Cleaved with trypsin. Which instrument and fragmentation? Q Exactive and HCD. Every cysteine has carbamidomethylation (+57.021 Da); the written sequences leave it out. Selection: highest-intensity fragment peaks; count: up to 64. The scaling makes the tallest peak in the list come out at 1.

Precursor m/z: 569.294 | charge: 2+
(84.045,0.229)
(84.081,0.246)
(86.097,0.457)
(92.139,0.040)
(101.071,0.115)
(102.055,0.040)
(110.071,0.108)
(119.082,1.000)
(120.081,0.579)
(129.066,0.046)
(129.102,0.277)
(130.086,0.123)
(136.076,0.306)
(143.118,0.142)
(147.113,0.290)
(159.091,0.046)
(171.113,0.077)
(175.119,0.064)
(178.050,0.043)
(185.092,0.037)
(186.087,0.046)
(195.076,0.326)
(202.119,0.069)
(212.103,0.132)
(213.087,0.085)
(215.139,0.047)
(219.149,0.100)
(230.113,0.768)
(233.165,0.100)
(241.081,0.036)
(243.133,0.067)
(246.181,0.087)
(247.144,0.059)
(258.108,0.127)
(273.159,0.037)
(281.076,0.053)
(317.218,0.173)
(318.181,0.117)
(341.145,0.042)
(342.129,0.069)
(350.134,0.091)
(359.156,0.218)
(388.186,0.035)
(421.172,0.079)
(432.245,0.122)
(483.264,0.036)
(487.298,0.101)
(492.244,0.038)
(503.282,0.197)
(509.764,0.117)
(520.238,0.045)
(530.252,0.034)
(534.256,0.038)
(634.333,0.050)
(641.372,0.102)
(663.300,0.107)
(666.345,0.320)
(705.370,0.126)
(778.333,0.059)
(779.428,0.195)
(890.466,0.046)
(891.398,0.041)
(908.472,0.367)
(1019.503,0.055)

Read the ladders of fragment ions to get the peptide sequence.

At charge 2+, a precursor m/z of 569.294 gives a neutral mass of 1136.573 Da.

The y ladder begins at 19.018 (water plus a proton) and is read from the C-terminus:
y1 147.113: +128.095 = K
y2 246.181: +99.068 = V
y3 317.218: +71.037 = A
y4 432.245: +115.027 = D
y5 503.282: +71.037 = A
y6 666.345: +163.063 = Y
y7 779.428: +113.083 = L/I
y8 908.472: +129.044 = E
The gap from the last y ion to the whole peptide (MH+) is 229.11, which corresponds to maybe Q + T; order not shown

Take a proton (1.007) as the start and read the b series from the N-terminus:
b2 230.113: +229.106 = maybe Q + T; order not shown
b3 359.156: +129.043 = E

Reading, N- to C-terminus: [gap 229.106]ELYADAVK (unresolved stretches are given as masses). Each L may be isoleucine.

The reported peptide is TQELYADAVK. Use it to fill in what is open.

Gap 229.106 -> TQ (229.106)
Whole peptide: calculated 1136.571 Da, measured 1136.573.

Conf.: 99%
Interpreted peaks:
| m/z | ion |
|---|---|
| 147.11 | y1 |
| 246.18 | y2 |
| 317.22 | y3 |
| 432.25 | y4 |
| 503.28 | y5 |
| 666.35 | y6 |
| 779.43 | y7 |
| 908.47 | y8 |
| 230.11 | b2 |
| 359.16 | b3 |
| 129.10 | y1-H2O |
| 130.09 | y1-NH3 |
| 890.47 | y8-H2O |
| 1019.50 | y9-NH3 |
| 509.76 | y9-H2O^2 |
| 212.10 | b2-H2O |
| 213.09 | b2-NH3 |
| 341.15 | b3-H2O |
| 342.13 | b3-NH3 |
| 202.12 | a2 |
| 215.14 | internal EL-CO |
| 243.13 | internal EL |
| 258.11 | internal QE |
| 350.13 | internal YAD |
| 421.17 | internal YADA |
| 534.26 | internal QELY |
| 84.05 | imm. E-H2O |
| 84.08 | imm. K-NH3 |
| 86.10 | imm. L/I |
| 101.07 | imm. Q |
| 102.06 | imm. E |
| 136.08 | imm. Y |
Another precursor seems to contribute: GLFIAM[Oxidation]PSRK, charge 2, m/z 568.32; its peaks: b2 171.11, b3 318.18, y4 487.30, y5 634.33, y6 705.37